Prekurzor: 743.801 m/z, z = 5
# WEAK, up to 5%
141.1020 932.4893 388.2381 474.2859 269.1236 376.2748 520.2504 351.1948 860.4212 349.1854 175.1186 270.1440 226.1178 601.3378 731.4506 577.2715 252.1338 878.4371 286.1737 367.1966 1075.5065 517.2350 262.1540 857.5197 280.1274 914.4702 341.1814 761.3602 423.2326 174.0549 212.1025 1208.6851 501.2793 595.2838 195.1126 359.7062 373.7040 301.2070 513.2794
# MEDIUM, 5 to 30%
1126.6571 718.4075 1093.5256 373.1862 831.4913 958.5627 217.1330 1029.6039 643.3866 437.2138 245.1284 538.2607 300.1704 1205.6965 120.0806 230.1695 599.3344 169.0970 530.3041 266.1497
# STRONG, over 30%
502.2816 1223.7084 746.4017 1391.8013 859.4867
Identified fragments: y1 +R 175.1186; y4 +NQL 530.3041; y5 +L 643.3866; y7 +LT 857.5197; y8 +T 958.5627; y9 +A 1029.6039; y10 +P 1126.6571; y11 +P 1223.7084; y13 +PA 1391.8013; b1 +[TMT6plex]-A 301.2070; b2 +S 388.2381; b3 +N 502.2816; b4 +P 599.3344; b5 +F 746.4017; b6 +L 859.4867; y4-17 513.2794; y11-18 1205.6965; a3 474.2859; a5 718.4075; a6 831.4913; int(PA-28) 141.1020; int(PA) 169.0970; int(PP) 195.1126; int(NP) 212.1025; int(PF-28) 217.1330; int(QP) 226.1178; int(PF) 245.1284; int(PAT-18) 252.1338; int(PAP) 266.1497; int(PGGG) 269.1236; int(PAT) 270.1440; int(ATL) 286.1737; int(GPSV) 341.1814; int(PPAT) 367.1966; int(PFQ) 373.1862; int(PGGGPA) 437.2138; imm F 120.0806; whole tag 230.1695
Call: [TMT6plex]-ASNPFLPGGGPATGPSVTNPFQPAPPATLTLNQLR (high, 90%)
Modifications: a TMT 6/10/11-plex tag on the N-terminus; Matched intensity: 86%; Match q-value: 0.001; Protein match: Epsin-1 (EPN1, Q9Y6I3); Species: Homo sapiens

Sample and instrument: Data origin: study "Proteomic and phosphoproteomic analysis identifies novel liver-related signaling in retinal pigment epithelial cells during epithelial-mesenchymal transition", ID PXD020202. This sample is of Homo sapiens origin. The sample: strain: hiPSC-derived retinal pigment epithelium (from IMR-90 fibroblast iPSCs); material: cells. Proteolytic enzyme: trypsin. Acquisition was done on Q Exactive. These are deconvoluted peaks, so an ion of higher charge, the precursor included, can appear at its 1+ m/z.